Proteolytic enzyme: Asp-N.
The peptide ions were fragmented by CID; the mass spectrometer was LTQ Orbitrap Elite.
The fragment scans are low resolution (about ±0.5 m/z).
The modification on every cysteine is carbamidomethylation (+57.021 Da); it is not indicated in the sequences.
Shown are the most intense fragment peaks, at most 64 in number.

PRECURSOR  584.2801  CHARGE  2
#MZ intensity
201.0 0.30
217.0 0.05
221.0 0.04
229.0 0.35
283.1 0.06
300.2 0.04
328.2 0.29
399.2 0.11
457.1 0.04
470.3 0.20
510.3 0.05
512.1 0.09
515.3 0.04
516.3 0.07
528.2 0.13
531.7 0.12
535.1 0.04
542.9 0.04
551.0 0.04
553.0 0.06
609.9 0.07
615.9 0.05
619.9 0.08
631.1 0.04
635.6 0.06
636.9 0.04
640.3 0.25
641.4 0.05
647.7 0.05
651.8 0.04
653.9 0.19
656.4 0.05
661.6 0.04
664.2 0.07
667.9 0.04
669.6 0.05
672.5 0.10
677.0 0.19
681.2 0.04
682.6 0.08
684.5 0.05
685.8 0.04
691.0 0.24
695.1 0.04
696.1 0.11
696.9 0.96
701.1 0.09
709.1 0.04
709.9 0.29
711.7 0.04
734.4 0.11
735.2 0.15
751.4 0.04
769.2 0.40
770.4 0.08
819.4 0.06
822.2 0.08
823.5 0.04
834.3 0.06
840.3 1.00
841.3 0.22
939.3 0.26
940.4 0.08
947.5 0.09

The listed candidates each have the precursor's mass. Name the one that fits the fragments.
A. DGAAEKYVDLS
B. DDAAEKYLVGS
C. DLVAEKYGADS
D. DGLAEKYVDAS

Answer: C
Count of matched b and y ions: 3 for A, 1 for B, 15 for C and 2 for D.

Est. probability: 99%
Explained peaks:
y8	840.3
y7	769.2
b2	229.0
a2	201.0
b3	328.2
y9	939.3
y6	640.3
y8 iso1	841.3
y9 2+	470.3
b5	528.2
b10 2+	531.7
b4	399.2
b9	947.5
y5	512.1
y7 iso1	770.4
y9 iso1	940.4
y8-H2O	822.2
b7	819.4
y6 iso1	641.4
b6	656.4
y2	221.0
a3	300.2